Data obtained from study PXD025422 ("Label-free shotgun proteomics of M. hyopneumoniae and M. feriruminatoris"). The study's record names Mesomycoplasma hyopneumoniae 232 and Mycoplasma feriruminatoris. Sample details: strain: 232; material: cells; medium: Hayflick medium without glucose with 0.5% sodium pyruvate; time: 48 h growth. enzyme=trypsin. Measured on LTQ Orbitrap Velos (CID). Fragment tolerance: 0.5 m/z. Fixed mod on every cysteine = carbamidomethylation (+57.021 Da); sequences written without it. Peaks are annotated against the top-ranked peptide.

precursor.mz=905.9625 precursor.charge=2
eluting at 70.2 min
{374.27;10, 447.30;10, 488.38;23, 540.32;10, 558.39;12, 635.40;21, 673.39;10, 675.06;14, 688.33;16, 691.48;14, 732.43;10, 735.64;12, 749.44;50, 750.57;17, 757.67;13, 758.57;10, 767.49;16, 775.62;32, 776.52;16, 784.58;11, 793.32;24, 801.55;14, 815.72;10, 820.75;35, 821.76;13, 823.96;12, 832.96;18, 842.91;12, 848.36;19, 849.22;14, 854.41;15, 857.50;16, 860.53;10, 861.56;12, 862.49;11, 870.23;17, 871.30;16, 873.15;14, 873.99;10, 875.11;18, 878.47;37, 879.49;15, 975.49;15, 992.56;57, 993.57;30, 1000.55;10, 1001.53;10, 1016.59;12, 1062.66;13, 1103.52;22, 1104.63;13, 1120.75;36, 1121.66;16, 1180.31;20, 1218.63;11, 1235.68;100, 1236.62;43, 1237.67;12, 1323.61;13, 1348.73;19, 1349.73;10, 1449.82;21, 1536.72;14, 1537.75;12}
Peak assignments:
y3 374.27
y4 488.38
y5 635.40
y6 749.44
y7 878.47
y8 992.56
y9 1120.75
y10 1235.68
y11 1348.73
y11^2 675.06
y12 1449.82
b6 691.48
b9 1062.66
b11 1323.61
b13 1536.72
y6-NH3 732.43
y7-H2O 860.53
y8-NH3 975.49
y10-NH3 1218.63
b5-H2O 558.39
b6-H2O 673.39
b7-H2O 801.55
y6 isotope 750.57
y7 isotope 879.49
y8 isotope 993.57
y9 isotope 1121.66
y10 isotope 1236.62
y11 isotope 1349.73
b13 isotope 1537.75
Assignment: FLTTLDQNENFNVQK
Chance of being right: 0.90
Molecular formula: C80H123N21O27
Calculated monoisotopic mass: 1809.8897 Da
Explained intensity: 56%
Backbone bonds with an ion: 11 of 14
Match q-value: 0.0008
From protein: DNA polymerase III subunit (mhp119, Q601T2)
Position in protein: 265-279
Residues whose order the peaks leave open: F1-T3, Q14-K15